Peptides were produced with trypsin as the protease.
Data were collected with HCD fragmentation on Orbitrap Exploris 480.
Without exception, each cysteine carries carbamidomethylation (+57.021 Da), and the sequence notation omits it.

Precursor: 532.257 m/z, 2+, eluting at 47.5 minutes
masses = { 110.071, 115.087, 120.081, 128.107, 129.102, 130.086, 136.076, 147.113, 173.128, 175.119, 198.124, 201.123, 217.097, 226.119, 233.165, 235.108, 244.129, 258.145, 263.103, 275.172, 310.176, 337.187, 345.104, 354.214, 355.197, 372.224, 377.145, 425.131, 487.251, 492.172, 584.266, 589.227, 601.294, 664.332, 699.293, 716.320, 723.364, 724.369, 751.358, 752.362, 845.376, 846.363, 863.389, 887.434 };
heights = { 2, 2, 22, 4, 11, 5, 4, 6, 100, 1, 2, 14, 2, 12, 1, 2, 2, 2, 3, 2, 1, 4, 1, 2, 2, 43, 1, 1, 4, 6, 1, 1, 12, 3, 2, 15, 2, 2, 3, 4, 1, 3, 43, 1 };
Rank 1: SIFDNDPQK
Match confidence: 99%
Modifications: none
Intensity explained: 89%
Peptide ends: one end was not made by the enzyme
Order taken from the database: S1-I2
Matched peaks:
m/z 120.081: immonium F
m/z 129.102: y1-18
m/z 130.086: y1-17
m/z 147.113: y1
m/z 173.128: a2
m/z 198.124: internal PQ-28
m/z 201.123: b2
m/z 226.119: internal PQ
m/z 235.108: internal FD-28
m/z 244.129: y4^2
m/z 258.145: y2-17
m/z 263.103: internal FD
m/z 275.172: y2
m/z 345.104: internal DND
m/z 354.214: y3-18
m/z 355.197: y3-17
m/z 372.224: y3
m/z 377.145: internal FDN
m/z 487.251: y4
m/z 492.172: internal FDND
m/z 584.266: y5-17
m/z 601.294: y5
m/z 699.293: y6-17
m/z 716.320: y6
m/z 845.376: y7-18
m/z 846.363: y7-17
m/z 863.389: y7